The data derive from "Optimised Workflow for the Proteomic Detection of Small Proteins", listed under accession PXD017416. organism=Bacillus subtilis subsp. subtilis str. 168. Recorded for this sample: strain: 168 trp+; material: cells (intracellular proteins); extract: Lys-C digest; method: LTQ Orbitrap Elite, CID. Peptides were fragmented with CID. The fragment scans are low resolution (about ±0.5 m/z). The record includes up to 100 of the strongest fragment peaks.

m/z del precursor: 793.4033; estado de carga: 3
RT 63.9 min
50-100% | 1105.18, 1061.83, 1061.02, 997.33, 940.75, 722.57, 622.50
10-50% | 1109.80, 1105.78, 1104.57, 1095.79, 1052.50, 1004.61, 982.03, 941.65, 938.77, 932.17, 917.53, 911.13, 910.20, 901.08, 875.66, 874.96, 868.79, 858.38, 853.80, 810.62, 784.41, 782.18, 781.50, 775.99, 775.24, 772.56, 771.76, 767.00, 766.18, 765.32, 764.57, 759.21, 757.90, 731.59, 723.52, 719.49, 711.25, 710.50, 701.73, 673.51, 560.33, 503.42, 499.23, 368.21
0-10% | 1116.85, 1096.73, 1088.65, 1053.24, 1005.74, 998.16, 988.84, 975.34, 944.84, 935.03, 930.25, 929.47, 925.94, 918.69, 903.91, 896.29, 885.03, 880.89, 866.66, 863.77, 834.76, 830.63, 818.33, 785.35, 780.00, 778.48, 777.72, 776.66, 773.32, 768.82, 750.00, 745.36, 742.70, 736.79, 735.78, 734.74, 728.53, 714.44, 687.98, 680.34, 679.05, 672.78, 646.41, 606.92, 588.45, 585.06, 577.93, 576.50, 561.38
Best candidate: (cam)-ISQLMEAEQRMSMLIGELNK (prob. 80%)
Explained peaks: b3-H2O (368.21) | b4 (499.23) | y4 (503.42) | y5 (560.33) | y5 isotope (561.38) | b10++ (622.50) | y11++ (646.41) | y6 (673.51) | b11++ (687.98) | y12++ (710.50) | b12-H2O++ (722.57) | b12++ (731.59) | y13++ (775.24) | y14++ (810.62) | b14++ (853.80) | y15++ (874.96) | b15++ (910.20) | y8 (917.53) | y8 isotope (918.69) | b16++ (938.77) | y16++ (940.75) | y17++ (997.33) | y9 (1004.61) | y9 isotope (1005.74) | y18++ (1061.02) | y19++ (1104.57) | b19++ (1116.85)